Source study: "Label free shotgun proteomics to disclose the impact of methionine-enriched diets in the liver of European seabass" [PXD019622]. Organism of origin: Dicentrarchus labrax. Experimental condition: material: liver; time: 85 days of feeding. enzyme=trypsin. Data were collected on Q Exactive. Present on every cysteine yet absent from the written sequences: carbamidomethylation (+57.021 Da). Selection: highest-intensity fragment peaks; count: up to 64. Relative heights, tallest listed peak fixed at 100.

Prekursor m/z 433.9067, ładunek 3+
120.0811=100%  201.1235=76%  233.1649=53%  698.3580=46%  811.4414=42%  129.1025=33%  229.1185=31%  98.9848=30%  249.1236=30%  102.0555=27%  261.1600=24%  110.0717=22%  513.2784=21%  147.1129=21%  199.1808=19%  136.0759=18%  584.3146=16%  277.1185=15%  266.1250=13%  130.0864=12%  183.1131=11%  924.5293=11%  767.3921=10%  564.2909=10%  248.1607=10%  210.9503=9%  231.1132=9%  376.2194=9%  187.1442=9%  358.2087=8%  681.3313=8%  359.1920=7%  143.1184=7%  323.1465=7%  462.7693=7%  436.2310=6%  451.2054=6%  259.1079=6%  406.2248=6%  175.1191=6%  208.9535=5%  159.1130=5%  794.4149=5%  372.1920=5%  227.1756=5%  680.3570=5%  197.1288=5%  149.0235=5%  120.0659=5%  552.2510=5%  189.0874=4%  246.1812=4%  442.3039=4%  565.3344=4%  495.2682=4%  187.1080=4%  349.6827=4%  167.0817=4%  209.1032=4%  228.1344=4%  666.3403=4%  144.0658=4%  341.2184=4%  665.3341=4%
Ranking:
#1 VEFLLNAHQTK: very high
PTMs: none | Molecular formula: C59H94N16O17 | Intensity explained: 79% | Backbone bonds with an ion: 9 of 10 | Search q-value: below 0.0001 | Protein match: Collagen type VI alpha 6 chain (LOC127362922, A0A8P4GET1) | Order not shown by the fragments: V1-E2
Fragment ions:
ion	m/z
y1	147.1129
y2	248.1607
y3	376.2194
y4	513.2784
y5	584.3146
y6	698.3580
y6^2+	349.6827
y7	811.4414
y7^2+	406.2248
y8	924.5293
y8^2+	462.7693
b2	229.1185
y1-H2O	129.1025
y1-NH3	130.0864
y3-H2O	358.2087
y3-NH3	359.1920
y4-H2O	495.2682
y6-NH3	681.3313
y7-NH3	794.4149
a2	201.1235
int(LL-CO)	199.1808
int(AH)	209.1032
int(LL)	227.1756
int(LN)	228.1344
int(FL-CO)	233.1649
int(EF-CO)	249.1236
int(EF-H2O)	259.1079
int(FL)	261.1600
int(HQ)	266.1250
int(EF)	277.1185
int(NAH)	323.1465
int(LLN)	341.2184
int(LNAH)	436.2310
int(NAHQ)	451.2054
imm E	102.0555
imm H	110.0717
imm F	120.0811